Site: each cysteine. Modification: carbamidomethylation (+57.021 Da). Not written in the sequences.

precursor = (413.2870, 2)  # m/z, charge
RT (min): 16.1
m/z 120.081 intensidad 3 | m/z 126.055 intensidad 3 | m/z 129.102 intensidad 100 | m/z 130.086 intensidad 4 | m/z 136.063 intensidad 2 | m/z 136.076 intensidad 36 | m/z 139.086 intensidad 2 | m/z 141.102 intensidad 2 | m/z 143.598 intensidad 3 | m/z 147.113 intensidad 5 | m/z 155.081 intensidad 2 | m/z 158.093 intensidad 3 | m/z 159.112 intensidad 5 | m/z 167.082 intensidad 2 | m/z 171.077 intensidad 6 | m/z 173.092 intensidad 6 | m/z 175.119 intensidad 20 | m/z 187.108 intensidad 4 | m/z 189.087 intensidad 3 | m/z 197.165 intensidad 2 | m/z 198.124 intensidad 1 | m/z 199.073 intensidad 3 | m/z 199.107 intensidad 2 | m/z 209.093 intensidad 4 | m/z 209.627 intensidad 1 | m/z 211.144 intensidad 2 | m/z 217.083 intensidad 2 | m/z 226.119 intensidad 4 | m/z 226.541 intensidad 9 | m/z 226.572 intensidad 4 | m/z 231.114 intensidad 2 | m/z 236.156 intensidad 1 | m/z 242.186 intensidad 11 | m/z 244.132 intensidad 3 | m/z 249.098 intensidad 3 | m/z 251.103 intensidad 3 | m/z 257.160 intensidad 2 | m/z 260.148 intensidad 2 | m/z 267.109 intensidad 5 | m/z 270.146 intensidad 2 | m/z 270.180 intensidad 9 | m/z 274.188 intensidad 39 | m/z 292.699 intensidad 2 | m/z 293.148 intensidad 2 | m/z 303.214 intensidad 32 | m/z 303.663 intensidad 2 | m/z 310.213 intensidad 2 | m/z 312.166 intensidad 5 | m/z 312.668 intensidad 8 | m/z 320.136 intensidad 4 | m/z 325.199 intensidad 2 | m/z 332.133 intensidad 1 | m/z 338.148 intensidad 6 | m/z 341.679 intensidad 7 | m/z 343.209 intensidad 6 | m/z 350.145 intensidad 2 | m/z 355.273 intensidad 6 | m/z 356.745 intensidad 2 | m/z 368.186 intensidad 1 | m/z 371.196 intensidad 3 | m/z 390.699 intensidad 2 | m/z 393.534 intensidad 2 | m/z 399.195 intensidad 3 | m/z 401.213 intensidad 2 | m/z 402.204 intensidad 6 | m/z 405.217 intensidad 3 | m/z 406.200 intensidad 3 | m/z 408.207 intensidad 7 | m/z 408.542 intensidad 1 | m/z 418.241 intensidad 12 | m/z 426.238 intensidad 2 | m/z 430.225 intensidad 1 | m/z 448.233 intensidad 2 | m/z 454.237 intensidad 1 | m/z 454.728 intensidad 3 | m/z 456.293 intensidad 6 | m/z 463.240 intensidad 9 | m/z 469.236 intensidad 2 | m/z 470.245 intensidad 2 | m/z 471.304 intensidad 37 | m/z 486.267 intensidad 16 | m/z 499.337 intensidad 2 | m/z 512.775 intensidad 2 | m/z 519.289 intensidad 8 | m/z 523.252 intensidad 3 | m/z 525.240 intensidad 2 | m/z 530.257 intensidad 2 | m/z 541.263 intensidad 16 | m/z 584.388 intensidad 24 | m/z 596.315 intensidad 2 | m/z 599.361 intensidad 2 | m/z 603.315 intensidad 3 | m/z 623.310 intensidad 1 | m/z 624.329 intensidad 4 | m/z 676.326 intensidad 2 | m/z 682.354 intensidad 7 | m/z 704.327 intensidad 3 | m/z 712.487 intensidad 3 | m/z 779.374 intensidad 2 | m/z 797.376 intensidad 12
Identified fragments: 147.113 (y1 +K) | 303.214 (y2 +R) | 471.304 (y4 +PA) | 236.156 (y4(2+)) | 584.388 (y5 +I) | 292.699 (y5(2+)) | 712.487 (y6 +K) | 356.745 (y6(2+)) | 242.186 (b2 +IK) | 355.273 (b3 +I) | 129.102 (y1-H2O) | 130.086 (y1-NH3)
Best candidate: IKIPARK (prob. 90%)
Modifications: none
Chemical formula: C38H72N12O8
Monoisotopic mass: 824.5596 Da
Explained intensity: 35%
Cleavages seen: 5 of 6
Source protein: Bacterial nucleoid DNA-binding protein (Ferpe_0009, H9U9H9)
Residues the ladder does not order: P4-A5

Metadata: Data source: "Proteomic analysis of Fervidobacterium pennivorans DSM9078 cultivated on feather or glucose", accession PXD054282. Organism(s): Fervidobacterium pennivorans DSM 9078. Digest: trypsin. MS used: Orbitrap Exploris 480.